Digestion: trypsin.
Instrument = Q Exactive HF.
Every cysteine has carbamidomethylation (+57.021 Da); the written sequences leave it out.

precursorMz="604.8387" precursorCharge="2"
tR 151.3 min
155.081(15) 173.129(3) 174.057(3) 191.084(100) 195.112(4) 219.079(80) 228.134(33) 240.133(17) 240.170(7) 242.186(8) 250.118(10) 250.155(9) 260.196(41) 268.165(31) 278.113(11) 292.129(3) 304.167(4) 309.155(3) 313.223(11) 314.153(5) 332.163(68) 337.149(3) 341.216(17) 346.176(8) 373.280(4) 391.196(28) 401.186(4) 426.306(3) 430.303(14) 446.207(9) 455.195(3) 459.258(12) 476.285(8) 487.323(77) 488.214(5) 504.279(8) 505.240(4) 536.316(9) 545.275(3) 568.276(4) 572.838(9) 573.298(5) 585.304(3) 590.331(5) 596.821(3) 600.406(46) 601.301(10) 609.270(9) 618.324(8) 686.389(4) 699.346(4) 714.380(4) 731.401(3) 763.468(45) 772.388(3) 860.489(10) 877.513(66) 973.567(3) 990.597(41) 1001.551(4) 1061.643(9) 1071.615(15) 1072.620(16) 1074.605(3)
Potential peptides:
1) M[Oxidation]ALNYIGGILK	very strong, 99%
PTMs: oxidation on M1
Elemental formula: C55H93N13O15S
Calculated monoisotopic mass: 1207.6635 Da
Mass error: -0.5 ppm
Explained intensity: 79%
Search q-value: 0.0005
Neutral mass: 1207.663 Da
Order not shown by the fragments: L10-K11
Interpreted peaks:
b2-CH4SO	155.081
a2	191.084
b2	219.079
internal LN	228.134
y2-H2O	242.186
internal NY-CO	250.118
y2	260.196
b3-CH4SO	268.165
internal NY	278.113
a3	304.167
b3-H2O	314.153
b3	332.163
internal IGGI	341.216
y3	373.280
internal LNY	391.196
y4	430.303
b4	446.207
y5	487.323
internal LNYI	504.279
b5-CH4SO	545.275
precursor-CH4SO 2+	572.838
y6	600.406
b5	609.270
y7	763.468
y8-NH3	860.489
y8	877.513
y9-NH3	973.567
y9	990.597
y10	1061.643